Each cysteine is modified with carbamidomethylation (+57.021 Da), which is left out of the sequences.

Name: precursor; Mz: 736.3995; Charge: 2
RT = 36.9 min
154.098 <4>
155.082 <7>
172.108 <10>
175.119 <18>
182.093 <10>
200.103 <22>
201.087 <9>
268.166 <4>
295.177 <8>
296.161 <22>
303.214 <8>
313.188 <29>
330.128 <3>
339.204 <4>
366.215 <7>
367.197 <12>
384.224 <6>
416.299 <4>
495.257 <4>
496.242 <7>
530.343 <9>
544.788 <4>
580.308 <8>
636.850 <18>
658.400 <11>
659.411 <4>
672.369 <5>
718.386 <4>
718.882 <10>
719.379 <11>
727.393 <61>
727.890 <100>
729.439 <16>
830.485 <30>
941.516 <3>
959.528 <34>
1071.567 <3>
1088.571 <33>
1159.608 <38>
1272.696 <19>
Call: QALAEETAQNLKR
Confidence in the match: almost certain, 99%
Mods: none
Calculated mass: 1470.7791 Da
Error: +3.7 ppm
Share of listed intensity explained: 92%
Bonds covered: 12 of 12
From protein: Exocyst complex component 8 (EXOC8, Q8IYI6)
Measured neutral mass: 1470.784 Da
Stretches of unproven order: none
Fragment annotation: 172.108 [a2] | 175.119 [y1] | 182.093 [b2-H2O] | 200.103 [b2] | 201.087 [int AE] | 295.177 [b3-H2O] | 296.161 [b3-NH3] | 303.214 [y2] | 313.188 [b3] | 330.128 [int AEE] | 366.215 [b4-H2O] | 367.197 [b4-NH3] | 384.224 [b4] | 416.299 [y3] | 495.257 [b5-H2O] | 496.242 [b5-NH3] | 530.343 [y4] | 544.788 [y9^2+] | 580.308 [y10^2+] | 636.850 [y11^2+] | 658.400 [y5] | 672.369 [y12^2+] | 727.393 [parent-H2O^2+] | 727.890 [parent-NH3^2+] | 729.439 [y6] | 830.485 [y7] | 941.516 [y8-H2O] | 959.528 [y8] | 1088.571 [y9] | 1159.608 [y10] | 1272.696 [y11]

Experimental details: Species of origin: Homo sapiens. Which fragmentation method? HCD.